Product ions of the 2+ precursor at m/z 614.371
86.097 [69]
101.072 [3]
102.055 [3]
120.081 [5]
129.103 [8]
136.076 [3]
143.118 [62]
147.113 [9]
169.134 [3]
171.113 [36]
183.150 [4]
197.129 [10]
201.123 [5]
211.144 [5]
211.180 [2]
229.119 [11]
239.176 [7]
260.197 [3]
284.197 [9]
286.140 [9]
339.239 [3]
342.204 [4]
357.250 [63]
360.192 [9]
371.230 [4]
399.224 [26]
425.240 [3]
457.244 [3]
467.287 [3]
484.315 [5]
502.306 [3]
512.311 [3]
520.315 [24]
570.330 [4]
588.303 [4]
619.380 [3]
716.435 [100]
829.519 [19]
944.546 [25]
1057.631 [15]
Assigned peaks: y1 +K 147.113, y2 +L 260.197, y3 +P 357.250, y4 +Y 520.315, y5 +V 619.380, y6 +P 716.435, y7 +I 829.519, y8 +D 944.546, y9 +L 1057.631, b2 +GI 171.113, b3 +L 284.197, b4 +D 399.224, b5 +I 512.311, y1-H2O 129.103, y3-H2O 339.239, y4-H2O 502.306, a2 143.118, a4 371.230, a5 484.315, int. PV-CO 169.134, int. IP-CO 183.150, int. PV 197.129, int. LD-CO 201.123, int. IP 211.144, int. LD 229.119, int. ILD 342.204, int. PVY 360.192, int. DIPV 425.240, int. PVYP 457.244, int. PVYPL 570.330, Imm-L/I 86.097, Imm-Y 136.076
Candidates:
* GILDIPVYPLK	99%
Mods: none | Elemental formula: C60H98N12O15 | Theoretical neutral mass: 1226.7275 Da | Bonds covered: 9 of 10 | Neutral mass: 1226.727 Da

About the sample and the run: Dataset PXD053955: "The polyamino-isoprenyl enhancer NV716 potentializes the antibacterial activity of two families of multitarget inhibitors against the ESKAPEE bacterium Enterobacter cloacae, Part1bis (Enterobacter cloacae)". Derived from Enterobacter cloacae. Digestion enzyme: trypsin. The instrument in this experiment was Q Exactive Plus. Note that fragments of known charge are reported as if singly charged.